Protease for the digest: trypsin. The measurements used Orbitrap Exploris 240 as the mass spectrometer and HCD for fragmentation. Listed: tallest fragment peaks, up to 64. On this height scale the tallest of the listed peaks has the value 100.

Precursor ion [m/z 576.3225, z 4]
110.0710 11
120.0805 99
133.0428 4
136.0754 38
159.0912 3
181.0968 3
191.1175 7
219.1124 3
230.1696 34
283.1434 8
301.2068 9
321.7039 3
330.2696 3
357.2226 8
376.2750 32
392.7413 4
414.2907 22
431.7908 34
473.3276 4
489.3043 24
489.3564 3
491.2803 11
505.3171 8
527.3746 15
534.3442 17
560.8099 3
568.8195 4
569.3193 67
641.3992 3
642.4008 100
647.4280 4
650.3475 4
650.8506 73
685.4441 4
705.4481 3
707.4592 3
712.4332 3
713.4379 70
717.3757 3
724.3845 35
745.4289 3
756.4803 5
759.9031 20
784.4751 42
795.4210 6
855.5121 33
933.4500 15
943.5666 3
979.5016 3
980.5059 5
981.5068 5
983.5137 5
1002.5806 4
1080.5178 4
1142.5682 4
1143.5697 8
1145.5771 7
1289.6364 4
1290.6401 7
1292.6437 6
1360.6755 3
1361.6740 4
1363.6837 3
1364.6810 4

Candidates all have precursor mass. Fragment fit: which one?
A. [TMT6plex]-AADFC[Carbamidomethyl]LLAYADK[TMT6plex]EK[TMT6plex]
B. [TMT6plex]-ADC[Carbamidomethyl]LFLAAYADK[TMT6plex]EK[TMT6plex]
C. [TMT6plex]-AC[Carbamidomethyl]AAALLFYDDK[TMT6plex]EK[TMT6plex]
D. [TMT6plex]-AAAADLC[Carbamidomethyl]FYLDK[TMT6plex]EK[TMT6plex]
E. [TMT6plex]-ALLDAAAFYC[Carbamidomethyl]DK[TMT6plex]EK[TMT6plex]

E: [TMT6plex]-ALLDAAAFYC[Carbamidomethyl]DK[TMT6plex]EK[TMT6plex].

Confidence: 0.99
Matched peaks: 376.2750 is y1 +K[TMT6plex]; 505.3171 is y2 +E; 431.7908 is y3++ +K[TMT6plex]; 489.3043 is y4++ +D; 569.3193 is y5++ +C[Carbamidomethyl]; 650.8506 is y6++ +Y; 724.3845 is y7++ +F; 759.9031 is y8++ +A; 795.4210 is y9++ +A; 301.2068 is b1 +[TMT6plex]-A; 414.2907 is b2 +L; 527.3746 is b3 +L; 642.4008 is b4 +D; 713.4379 is b5 +A; 784.4751 is b6 +A; 855.5121 is b7 +A; 1002.5806 is b8 +F; 560.8099 is y5-NH3++; 685.4441 is a5; 756.4803 is a6; 191.1175 is int(AF-CO); 219.1124 is int(AF); 120.0805 is imm(F); 133.0428 is imm(C(cam)); 136.0754 is imm(Y); 230.1696 is tag ion